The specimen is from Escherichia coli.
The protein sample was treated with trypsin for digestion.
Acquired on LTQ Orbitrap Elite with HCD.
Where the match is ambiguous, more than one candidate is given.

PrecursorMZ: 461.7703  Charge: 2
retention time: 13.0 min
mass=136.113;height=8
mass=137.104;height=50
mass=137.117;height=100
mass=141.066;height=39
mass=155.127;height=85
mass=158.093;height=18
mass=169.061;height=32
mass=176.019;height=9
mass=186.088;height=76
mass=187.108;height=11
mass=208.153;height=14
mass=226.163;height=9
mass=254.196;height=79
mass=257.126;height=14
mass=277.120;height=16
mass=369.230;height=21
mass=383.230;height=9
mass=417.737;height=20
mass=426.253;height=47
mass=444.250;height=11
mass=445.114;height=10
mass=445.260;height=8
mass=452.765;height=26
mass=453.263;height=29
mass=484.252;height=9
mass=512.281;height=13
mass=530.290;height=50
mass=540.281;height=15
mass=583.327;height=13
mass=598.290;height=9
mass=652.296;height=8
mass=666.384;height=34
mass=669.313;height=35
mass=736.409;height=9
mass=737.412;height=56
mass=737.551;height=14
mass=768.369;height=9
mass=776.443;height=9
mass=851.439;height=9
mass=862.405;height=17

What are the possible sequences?
- ANAK[+8.0142]FEVK[+8.0142], very strong

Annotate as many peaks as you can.
137.117 y(1)-H2O, 155.127 y(1), 158.093 a(2), 169.061 b(2)-NH3, 186.088 b(2), 208.153 AK[+8.0142] internal, 254.196 y(2), 257.126 b(3), 277.120 FE internal, 369.230 y(6)²⁺, 417.737 y(7)-NH3²⁺, 426.253 y(7)²⁺, 452.765 precursor-H2O²⁺, 453.263 precursor-NH3²⁺